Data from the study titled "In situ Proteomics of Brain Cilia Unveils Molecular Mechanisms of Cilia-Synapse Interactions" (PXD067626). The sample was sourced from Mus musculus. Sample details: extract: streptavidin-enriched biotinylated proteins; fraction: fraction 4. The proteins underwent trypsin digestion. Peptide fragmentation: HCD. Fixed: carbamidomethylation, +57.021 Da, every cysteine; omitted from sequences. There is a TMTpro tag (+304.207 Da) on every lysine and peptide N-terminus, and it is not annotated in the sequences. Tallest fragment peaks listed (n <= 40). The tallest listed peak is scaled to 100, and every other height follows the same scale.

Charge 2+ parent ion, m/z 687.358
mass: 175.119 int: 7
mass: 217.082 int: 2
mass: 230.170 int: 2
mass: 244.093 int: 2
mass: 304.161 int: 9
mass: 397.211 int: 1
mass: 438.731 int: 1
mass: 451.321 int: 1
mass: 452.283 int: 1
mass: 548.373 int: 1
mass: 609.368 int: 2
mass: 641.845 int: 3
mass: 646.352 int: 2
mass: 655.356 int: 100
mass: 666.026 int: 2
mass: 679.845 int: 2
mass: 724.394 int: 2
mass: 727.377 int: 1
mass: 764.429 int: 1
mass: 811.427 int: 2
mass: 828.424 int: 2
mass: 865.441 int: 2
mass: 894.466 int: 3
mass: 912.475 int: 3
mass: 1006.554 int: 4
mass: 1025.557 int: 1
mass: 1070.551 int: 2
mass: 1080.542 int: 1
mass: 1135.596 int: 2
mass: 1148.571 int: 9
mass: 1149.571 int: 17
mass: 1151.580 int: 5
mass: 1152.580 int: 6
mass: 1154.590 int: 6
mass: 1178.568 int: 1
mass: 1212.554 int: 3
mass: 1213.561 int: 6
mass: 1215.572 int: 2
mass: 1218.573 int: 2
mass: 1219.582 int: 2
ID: GM[+15.9949]AFTLEER
Probability correct: 0.90
Share of listed intensity explained: 58%
Taxon: Mus musculus
Identified fragments:
y1: 175.12
y2: 304.16
p-CH4SO^2: 655.36
b4: 727.38
b5-CH4SO: 764.43
b5: 828.42
y7: 865.44
b7-CH4SO: 1006.55
b7: 1070.55
b8-CH4SO: 1135.60